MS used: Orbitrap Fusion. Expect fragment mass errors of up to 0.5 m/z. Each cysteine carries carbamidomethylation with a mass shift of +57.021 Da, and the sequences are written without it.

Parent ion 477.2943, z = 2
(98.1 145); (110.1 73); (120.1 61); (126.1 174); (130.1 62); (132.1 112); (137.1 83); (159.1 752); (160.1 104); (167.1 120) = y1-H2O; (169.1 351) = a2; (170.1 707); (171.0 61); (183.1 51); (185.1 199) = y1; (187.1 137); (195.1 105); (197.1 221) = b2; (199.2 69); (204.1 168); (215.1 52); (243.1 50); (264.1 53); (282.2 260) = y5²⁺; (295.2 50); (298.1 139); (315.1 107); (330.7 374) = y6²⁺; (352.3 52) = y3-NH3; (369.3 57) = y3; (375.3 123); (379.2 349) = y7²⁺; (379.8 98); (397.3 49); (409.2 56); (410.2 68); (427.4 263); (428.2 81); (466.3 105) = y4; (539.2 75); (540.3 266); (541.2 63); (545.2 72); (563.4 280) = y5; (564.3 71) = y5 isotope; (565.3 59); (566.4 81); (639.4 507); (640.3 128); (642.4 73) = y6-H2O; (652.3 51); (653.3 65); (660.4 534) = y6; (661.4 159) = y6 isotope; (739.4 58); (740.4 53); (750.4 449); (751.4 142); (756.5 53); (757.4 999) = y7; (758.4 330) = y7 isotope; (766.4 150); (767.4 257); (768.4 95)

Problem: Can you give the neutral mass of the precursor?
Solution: 952.574 Da; that is (m/z − 1.00728) times 2.

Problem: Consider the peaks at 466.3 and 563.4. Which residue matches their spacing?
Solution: Spacing 97.1 -> proline (P), residue mass 97.1.

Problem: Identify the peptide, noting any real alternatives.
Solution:
1) VPPPPPIAR(+10.01) (prob. 99%)

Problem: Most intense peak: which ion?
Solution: m/z 757.4: y7, the last 7 residues (PPPPIAR), charge 1+.

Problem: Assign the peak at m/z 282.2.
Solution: For m/z 282.2, the assignment is y5²⁺: the last 5 residues (PPIAR), charge 2+.

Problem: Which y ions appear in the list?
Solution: y1, y3, y4, y5, y6 and y7.

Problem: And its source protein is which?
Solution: Heterogeneous nuclear ribonucleoproteins C1/C2 (HNRNPC, P07910), residues 143 to 151.